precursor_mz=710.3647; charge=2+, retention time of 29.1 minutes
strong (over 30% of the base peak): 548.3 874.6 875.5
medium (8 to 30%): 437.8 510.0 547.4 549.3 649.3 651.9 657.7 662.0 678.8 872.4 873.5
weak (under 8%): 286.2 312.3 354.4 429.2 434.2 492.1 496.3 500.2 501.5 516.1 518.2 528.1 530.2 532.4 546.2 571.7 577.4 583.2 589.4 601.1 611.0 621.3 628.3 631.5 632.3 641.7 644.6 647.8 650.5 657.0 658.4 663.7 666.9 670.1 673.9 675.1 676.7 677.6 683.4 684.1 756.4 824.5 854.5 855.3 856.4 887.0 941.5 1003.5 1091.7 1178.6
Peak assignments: y5+ (548.3) | y6+ (649.3) | y8+ (874.6) | y8++ (437.8) | y9+ (1003.5) | b5+ (546.2) | b8+ (872.4) | y4-NH3+ (434.2) | b5-H2O+ (528.1) | b8-H2O+ (854.5) | a5+ (518.2) | a9+ (941.5) | y5+ isotope (549.3) | y8+ isotope (875.5)
Candidates, best first:
1. ELSSEPQTPPAQK[+8.0142] (0.99)
Theoretical neutral mass: 1418.7133 Da; Mass error: +1.1 ppm; Share of listed intensity explained: 50%; Cleavages seen: 4 of 12; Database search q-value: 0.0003; From protein: Microtubule-associated protein 1A (MAP1A, P78559); Position in protein: 497-509; Species: Homo sapiens; Stretches of unproven order: E1-S4, P6-Q7, P9-K13

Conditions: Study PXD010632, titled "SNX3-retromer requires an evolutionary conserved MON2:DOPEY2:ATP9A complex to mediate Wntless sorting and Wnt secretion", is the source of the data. Species sampled: Homo sapiens. The sample: strain: RPE-1; material: cell lysate; extract: GFP nanotrap immunoprecipitation; silac channels: GFP (light), GFP-SNX3 (medium), GFP-SNX12 (heavy). The protein sample was treated with trypsin for digestion. Tandem mass spectra were obtained on LTQ Orbitrap Velos by means of CID fragmentation. Fragment masses are of low resolution, good to about 0.5 m/z.